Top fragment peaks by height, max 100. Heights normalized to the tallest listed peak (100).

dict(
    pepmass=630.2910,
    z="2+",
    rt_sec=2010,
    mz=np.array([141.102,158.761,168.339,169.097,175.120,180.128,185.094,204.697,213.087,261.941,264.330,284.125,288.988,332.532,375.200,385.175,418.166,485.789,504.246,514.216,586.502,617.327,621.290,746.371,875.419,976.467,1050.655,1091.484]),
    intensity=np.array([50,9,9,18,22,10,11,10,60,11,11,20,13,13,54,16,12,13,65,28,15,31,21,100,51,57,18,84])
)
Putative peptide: APDTEELEAER
Confidence: 0.99
Elemental formula: C51H82N14O23; Error: -0.2 ppm; Intensity explained: 83%; Source protein: Putative ribosome-binding factor A, mitochondrial (RBFA, Q8N0V3); Protein's organism: Homo sapiens; Residues the ladder does not order: A1-P2, A9-E10
Fragment assignments:
141.102  a2
169.097  b2
175.120  y1
185.094  internal PD-CO
213.087  internal PD
284.125  b3
375.200  y3
385.175  b4
504.246  y4
514.216  b5
617.327  y5
621.290  precursor-H2O²⁺
746.371  y6
875.419  y7
976.467  y8
1091.484  y9

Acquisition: The biological material was derived from Homo sapiens. The experiment used HCD for fragmentation.